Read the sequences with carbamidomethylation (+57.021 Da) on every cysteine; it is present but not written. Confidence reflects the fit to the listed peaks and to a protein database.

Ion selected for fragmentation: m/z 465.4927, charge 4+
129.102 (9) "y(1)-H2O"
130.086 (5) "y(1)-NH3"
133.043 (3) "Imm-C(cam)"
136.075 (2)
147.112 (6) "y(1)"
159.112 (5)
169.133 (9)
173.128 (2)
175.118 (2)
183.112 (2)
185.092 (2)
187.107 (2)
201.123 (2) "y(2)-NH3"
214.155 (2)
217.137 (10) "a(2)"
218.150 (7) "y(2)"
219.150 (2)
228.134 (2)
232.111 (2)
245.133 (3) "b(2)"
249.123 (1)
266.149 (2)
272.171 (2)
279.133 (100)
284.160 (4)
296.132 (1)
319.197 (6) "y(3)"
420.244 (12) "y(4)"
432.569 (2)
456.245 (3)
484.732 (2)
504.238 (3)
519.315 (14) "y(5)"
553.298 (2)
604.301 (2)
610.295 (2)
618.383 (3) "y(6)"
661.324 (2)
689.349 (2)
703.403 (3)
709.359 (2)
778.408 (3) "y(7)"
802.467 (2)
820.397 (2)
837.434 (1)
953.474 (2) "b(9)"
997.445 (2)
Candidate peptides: {"IMSAHKGEVQCVVTTAK": "99%"}
Modifications: only the fixed ones | Chemical formula: C78H135N23O25S2 | Monoisotopic mass: 1857.9441 Da | From protein: Oligomycin sensitivity conferral protein (MEDL_12134, A0A8S3QNZ0) | Protein positions: 127-143 | Organism: Mytilus edulis | Order not fixed by the main ion series: I1-M2, S3-V9

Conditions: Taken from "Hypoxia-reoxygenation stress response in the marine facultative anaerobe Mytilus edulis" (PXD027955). In terms of species, the sample is from Mytilus edulis. Digestion enzyme: trypsin. The instrument was Q Exactive.